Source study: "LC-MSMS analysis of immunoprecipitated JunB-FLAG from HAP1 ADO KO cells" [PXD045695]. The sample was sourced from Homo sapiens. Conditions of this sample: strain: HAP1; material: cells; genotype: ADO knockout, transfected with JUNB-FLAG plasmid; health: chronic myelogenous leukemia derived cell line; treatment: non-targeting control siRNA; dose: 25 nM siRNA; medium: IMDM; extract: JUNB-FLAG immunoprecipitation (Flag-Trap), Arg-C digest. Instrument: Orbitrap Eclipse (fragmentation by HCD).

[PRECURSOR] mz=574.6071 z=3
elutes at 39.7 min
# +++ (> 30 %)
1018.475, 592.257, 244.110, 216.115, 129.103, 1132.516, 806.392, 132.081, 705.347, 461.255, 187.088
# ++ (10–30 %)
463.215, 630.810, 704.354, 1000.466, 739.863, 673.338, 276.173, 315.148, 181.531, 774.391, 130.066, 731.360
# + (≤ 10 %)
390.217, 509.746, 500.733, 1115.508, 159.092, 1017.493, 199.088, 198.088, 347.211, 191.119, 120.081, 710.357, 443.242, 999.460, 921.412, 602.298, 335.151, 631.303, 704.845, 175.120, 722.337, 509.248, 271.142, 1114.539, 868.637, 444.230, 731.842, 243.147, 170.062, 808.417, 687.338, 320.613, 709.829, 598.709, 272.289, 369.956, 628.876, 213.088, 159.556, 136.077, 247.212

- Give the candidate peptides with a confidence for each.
  GWAFKNPDTIEQC[Carbamidomethyl]R (99%)

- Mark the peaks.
  imm F = 120.081, imm W = 159.092, y1 = 175.120, PD internal = 213.088, a2 = 216.115, KN internal = 243.147, b2 = 244.110, FK internal = 276.173, b3 = 315.148, y2 = 335.151, AFK internal = 347.211, FKN internal = 390.217, AFKN internal = 461.255, y3 = 463.215, b9-NH3(2+) = 500.733, b9(2+) = 509.248, y8(2+) = 509.746, y4 = 592.257, y10(2+) = 630.810, b6-NH3 = 687.338, b6 = 704.354, y5 = 705.347, y12-NH3(2+) = 731.360, y12(2+) = 739.863, y6 = 806.392, y7 = 921.412, b9-NH3 = 1000.466, b9 = 1017.493, y8 = 1018.475, y9 = 1132.516